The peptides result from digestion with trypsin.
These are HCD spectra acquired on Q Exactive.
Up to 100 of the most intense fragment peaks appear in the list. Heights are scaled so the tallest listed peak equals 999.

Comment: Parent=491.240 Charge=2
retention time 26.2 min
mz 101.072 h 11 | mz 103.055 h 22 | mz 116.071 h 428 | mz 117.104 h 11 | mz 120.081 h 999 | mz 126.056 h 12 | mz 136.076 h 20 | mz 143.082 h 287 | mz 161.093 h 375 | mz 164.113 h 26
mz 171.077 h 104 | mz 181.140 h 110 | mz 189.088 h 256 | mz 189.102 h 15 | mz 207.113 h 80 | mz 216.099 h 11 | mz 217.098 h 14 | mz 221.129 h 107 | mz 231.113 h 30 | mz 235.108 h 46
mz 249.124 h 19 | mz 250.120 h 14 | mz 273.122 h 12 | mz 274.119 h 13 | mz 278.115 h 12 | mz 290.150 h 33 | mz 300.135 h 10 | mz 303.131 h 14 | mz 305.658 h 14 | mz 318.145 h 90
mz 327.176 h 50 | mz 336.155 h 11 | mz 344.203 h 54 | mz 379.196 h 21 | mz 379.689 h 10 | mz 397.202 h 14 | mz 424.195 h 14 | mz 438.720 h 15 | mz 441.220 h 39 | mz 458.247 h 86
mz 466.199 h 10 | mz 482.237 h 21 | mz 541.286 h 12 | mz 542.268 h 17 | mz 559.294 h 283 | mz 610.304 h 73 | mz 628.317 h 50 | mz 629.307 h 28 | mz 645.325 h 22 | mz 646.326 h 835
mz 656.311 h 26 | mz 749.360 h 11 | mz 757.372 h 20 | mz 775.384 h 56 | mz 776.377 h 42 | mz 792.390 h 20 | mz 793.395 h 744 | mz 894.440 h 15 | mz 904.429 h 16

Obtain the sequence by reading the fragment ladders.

Precursor (2+) at m/z 491.240: neutral mass 980.465 Da.

y series, C-terminal end first, starting from the mass of water plus a proton (19.018):
y1 181.140: +162.122 = R(+6.02)
y2 344.203: +163.063 = Y
y3 458.247: +114.044 = N
y4 559.294: +101.047 = T
y5 646.326: +87.032 = S
y6 793.395: +147.069 = F
y7 894.440: +101.045 = T
MH+ - last y ion: 87.03 = S

b series, reading in from the N-terminus, initial value a proton (1.007):
b2 189.088: +188.081 = perhaps G + M, or S + T (order unknown)
b3 336.155: +147.067 = F

The peptide in the match is STFSTNYR(+6.02), at 980.466 Da by calculation.

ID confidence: 0.99
Peak assignments: 120.081 (imm F), 136.076 (imm Y), 161.093 (a2), 164.113 (y1-NH3), 171.077 (b2-H2O), 181.140 (y1), 189.088 (b2), 207.113 (internal FS-CO), 216.099 (internal TN), 217.098 (internal FS-H2O), 221.129 (internal TF-CO), 231.113 (internal TF-H2O), 235.108 (internal FS), 249.124 (internal TF), 250.120 (internal NY-CO), 278.115 (internal NY), 303.131 (internal STN), 318.145 (b3-H2O), 327.176 (y2-NH3), 336.155 (b3), 344.203 (y2), 397.202 (y6(2+)), 438.720 (y7-H2O(2+)), 441.220 (y3-NH3), 458.247 (y3), 482.237 (precursor-H2O(2+)), 541.286 (y4-H2O), 542.268 (y4-NH3), 559.294 (y4), 628.317 (y5-H2O), 646.326 (y5), 775.384 (y6-H2O), 793.395 (y6), 894.440 (y7)